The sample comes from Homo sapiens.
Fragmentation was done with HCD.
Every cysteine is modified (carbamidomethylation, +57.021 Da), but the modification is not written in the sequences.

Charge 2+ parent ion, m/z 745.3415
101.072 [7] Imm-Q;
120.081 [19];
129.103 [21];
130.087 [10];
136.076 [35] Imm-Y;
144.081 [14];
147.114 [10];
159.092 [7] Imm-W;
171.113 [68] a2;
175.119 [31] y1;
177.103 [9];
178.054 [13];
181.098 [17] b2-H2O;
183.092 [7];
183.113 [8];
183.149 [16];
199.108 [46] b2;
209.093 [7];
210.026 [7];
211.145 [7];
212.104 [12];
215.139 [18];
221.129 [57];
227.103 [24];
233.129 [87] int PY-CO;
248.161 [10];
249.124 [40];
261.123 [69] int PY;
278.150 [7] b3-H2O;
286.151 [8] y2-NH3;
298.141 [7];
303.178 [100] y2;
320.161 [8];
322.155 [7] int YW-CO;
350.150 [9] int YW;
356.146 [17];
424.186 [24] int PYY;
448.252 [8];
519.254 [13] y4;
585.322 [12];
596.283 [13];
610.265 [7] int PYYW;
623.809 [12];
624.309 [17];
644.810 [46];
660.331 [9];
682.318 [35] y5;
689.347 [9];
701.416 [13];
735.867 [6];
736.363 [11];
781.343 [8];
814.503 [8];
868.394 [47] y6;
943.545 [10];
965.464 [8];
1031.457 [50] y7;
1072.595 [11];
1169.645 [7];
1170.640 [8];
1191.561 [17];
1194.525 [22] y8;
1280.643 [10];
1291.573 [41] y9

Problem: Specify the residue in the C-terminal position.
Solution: That is arginine (R).

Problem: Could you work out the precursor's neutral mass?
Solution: Computed: 1488.668 Da. Method: (m/z − 1.00728) × 2.

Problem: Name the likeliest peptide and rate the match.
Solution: PTPYYWYTDQR
Chance of being right: 0.99
Other possibilities: -

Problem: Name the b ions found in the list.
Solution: b2.

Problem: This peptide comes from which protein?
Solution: Asparagine--tRNA ligase, cytoplasmic (NARS1, O43776), residues 496 to 506.